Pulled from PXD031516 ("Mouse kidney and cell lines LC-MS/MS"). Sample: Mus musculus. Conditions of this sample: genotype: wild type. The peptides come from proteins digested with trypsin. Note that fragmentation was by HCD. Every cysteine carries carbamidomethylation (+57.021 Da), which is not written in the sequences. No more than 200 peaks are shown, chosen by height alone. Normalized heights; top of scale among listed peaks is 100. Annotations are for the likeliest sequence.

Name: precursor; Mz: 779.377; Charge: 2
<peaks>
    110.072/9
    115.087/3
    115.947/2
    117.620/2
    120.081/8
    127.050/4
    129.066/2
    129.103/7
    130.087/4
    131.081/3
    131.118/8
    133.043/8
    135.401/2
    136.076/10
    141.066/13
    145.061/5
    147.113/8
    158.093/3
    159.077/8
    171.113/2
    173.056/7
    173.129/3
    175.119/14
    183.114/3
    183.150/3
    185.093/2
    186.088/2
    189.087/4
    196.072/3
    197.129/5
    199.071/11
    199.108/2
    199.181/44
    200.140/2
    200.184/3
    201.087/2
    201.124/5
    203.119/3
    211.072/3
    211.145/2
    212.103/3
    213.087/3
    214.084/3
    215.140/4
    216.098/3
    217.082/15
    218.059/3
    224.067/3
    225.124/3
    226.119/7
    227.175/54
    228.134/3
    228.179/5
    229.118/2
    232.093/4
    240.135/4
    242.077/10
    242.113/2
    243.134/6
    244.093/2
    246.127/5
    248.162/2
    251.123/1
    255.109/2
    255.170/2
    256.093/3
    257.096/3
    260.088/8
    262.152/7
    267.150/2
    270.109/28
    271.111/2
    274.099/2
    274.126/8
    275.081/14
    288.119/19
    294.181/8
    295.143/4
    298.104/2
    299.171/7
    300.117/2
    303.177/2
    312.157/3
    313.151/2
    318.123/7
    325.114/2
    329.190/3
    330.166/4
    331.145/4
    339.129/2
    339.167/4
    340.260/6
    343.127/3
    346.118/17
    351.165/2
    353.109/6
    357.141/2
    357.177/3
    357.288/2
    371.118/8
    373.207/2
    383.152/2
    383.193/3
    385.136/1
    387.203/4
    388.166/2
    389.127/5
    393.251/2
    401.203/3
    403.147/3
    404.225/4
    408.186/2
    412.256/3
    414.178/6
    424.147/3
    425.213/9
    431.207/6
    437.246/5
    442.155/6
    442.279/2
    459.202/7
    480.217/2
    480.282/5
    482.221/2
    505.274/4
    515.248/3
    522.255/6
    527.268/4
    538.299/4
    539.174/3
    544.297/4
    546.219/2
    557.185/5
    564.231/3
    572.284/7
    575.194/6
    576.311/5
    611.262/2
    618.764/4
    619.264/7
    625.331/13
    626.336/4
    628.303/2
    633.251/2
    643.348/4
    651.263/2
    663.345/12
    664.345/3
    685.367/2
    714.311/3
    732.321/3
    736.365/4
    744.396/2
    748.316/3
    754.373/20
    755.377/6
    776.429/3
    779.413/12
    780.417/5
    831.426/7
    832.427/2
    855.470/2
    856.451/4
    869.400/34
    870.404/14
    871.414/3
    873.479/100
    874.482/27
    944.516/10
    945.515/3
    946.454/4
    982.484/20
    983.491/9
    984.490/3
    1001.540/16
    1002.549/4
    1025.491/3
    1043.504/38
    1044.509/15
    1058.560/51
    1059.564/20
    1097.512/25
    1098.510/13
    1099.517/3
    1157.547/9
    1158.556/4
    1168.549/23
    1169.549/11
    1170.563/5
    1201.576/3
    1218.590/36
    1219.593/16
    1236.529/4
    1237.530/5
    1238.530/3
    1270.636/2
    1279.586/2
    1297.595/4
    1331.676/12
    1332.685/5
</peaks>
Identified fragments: 147.11 (y1 +K) | 294.18 (y2 +F) | 393.25 (y3 +V) | 480.28 (y4 +S) | 643.35 (y5 +Y) | 744.40 (y6 +T) | 831.43 (y7 +S) | 946.45 (y8 +D) | 1043.50 (y9 +P) | 522.26 (y9 2+) | 1157.55 (y10 +N) | 1270.64 (y11 +L) | 159.08 (b2 +AS) | 288.12 (b3 +E) | 401.20 (b4 +L) | 515.25 (b5 +N) | 129.10 (y1-H2O) | 130.09 (y1-NH3) | 625.33 (y5-H2O) | 1025.49 (y9-H2O) | 141.07 (b2-H2O) | 270.11 (b3-H2O) | 383.19 (b4-H2O) | 131.08 (a2) | 373.21 (a4) | 120.08 (immonium F) | 136.08 (immonium Y) | 271.11 (b3-H2O 13C) | 626.34 (y5-H2O 13C) | 832.43 (y7 13C) | 1044.51 (y9 13C) | 1158.56 (y10 13C)
Likeliest peptide: ASELNPDSTYSVFK - 99%
Molecular formula: C69H104N16O25
Calculated mass: 1556.7359 Da
Bond coverage: 12 of 13
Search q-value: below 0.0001
Protein: Superkiller complex protein 3 (Skic3, F8VPK0)
Measured neutral mass: 1556.739 Da
Order not shown by the fragments: A1-S2
Looks chimeric with: LLLCGGAPLSATTQR [z=2] - 175.12 (y1) | 227.18 (b2) | 303.18 (y2) | 340.26 (b3) | 404.23 (y3) | 505.27 (y4) | 576.31 (y5) | 663.35 (y6) | 685.37 (b7) | 776.43 (y7) | 873.48 (y8) | 944.52 (y9) | 1001.54 (y10) | 1058.56 (y11) | 1218.59 (y12) | 1331.68 (y13)